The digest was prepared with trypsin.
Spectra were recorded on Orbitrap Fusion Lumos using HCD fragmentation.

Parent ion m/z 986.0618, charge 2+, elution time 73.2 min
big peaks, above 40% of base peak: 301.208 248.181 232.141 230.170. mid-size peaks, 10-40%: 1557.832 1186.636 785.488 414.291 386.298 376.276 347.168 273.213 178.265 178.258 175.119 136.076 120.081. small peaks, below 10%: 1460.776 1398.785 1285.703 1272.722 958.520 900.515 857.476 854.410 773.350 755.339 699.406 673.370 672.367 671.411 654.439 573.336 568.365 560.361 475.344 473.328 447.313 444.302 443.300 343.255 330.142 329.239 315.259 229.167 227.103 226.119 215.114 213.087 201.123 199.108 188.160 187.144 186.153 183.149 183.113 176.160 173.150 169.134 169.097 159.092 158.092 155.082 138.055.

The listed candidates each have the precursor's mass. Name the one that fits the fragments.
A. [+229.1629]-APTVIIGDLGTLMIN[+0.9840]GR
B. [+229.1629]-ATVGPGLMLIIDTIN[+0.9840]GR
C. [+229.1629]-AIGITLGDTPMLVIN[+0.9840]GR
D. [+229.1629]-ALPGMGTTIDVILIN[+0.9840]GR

D, namely [+229.1629]-ALPGMGTTIDVILIN[+0.9840]GR.

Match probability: 0.99
Marked peaks: 155.08: int PG, 158.09: y1-NH3+, 175.12: y1+, 215.11: y2-NH3+, 230.17: cleaved tag, 232.14: y2+, 273.21: a1+, 301.21: b1+, 330.14: y3-NH3+, 347.17: y3+, 386.30: a2+, 414.29: b2+, 568.37: b4+, 573.34: y5+, 671.41: a5+, 699.41: b5+, 785.49: y7+, 857.48: b7+, 900.52: y8+, 958.52: b8+, 1186.64: b10+, 1272.72: y12+, 1285.70: b11+, 1398.79: b12+, 1460.78: y14+, 1557.83: y15+